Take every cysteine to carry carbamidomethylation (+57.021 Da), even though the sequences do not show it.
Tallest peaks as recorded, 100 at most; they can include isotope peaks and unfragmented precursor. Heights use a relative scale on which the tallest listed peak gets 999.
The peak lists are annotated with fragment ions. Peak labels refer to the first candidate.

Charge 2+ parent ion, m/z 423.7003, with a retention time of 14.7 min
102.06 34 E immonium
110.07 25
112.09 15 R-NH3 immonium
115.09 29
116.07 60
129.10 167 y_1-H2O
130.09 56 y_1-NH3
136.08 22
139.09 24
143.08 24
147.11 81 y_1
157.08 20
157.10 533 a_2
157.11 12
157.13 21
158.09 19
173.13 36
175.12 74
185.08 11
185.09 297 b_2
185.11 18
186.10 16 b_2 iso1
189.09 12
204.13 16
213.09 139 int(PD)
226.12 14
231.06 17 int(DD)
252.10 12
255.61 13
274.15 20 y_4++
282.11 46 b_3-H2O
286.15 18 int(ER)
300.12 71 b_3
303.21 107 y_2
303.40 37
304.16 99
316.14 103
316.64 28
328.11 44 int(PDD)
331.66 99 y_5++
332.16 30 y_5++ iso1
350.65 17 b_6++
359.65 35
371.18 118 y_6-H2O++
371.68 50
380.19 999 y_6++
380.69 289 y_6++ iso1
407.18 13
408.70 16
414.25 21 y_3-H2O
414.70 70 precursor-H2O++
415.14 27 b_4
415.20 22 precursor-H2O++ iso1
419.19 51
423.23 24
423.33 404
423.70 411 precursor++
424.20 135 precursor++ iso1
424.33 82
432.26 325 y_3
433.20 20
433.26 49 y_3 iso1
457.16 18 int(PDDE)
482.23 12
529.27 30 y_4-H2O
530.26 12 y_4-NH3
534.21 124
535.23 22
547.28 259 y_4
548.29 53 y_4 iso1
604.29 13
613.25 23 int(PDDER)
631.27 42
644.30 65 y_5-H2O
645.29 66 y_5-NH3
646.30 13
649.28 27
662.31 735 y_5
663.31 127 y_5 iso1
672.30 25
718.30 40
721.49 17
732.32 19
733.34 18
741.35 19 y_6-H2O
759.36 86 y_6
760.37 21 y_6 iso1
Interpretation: SPDDERK - strong
Modified residues: none
Calculated mass: 845.3879 Da
Mass error: -2.2 ppm
Explained intensity: 76%
Cleavages seen: 6 of 6
Observed mass: 845.386 Da

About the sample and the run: Proteins were subjected to digestion with trypsin. The fragments were produced by HCD.